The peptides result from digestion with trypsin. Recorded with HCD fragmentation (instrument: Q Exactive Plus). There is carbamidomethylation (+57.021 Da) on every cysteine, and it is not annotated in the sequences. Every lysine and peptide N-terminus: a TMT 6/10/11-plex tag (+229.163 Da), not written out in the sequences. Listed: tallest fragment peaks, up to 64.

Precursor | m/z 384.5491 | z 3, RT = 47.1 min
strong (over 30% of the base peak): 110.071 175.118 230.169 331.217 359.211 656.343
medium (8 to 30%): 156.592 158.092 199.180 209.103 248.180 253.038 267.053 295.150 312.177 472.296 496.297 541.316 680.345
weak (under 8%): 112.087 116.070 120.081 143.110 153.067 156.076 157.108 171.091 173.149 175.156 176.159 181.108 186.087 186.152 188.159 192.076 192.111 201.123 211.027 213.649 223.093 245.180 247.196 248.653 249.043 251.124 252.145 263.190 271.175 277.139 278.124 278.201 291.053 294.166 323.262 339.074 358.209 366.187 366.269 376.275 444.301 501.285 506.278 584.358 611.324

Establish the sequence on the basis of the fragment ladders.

The 3+ precursor at m/z 384.5491 corresponds to a neutral mass of 1150.625 Da.

Start at 19.018 (water plus a proton) and follow the y series from the C-terminus:
y1 175.118: +156.100 = R
y2 312.177: +137.059 = H
y4 496.297: +184.120 = a gap that fits A + L/I (order open)
y5 611.324: +115.027 = D
y6 680.345: +69.021 = S(-18.01)
Intact peptide (MH+) less the final y ion: 471.29 = a gap that fits E + L/I, after taking off the terminal +229.16 (order open)

The b-ion series, read from the N-terminus, with a start of 1.007 (one proton):
b1 359.211: +358.204 = E with the terminal +229.16
b2 472.296: +113.085 = L/I
b3 541.316: +69.020 = S(-18.01)
b4 656.343: +115.027 = D

From these steps alone: ELS(-18.01)D[184.120]HR. Any L could be I.

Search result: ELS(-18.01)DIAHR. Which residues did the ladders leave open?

- IA: calculated 184.121, observed 184.120
The whole peptide comes to 1150.630 Da, against 1150.625 measured.

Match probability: 0.90
Assignments: 110.071 (Imm-H); 112.087 (Imm-R-NH3); 156.592 (y2++); 157.108 (y1-H2O); 158.092 (y1-NH3); 175.118 (y1); 181.108 (internal-AH-CO); 192.111 (y3++); 209.103 (internal-AH); 230.169 (intact tag); 248.653 (y4++); 294.166 (y2-H2O); 295.150 (y2-NH3); 312.177 (y2); 331.217 (a1); 359.211 (b1); 366.187 (y3-NH3); 444.301 (a2); 472.296 (b2); 496.297 (y4); 541.316 (b3); 611.324 (y5); 656.343 (b4); 680.345 (y6)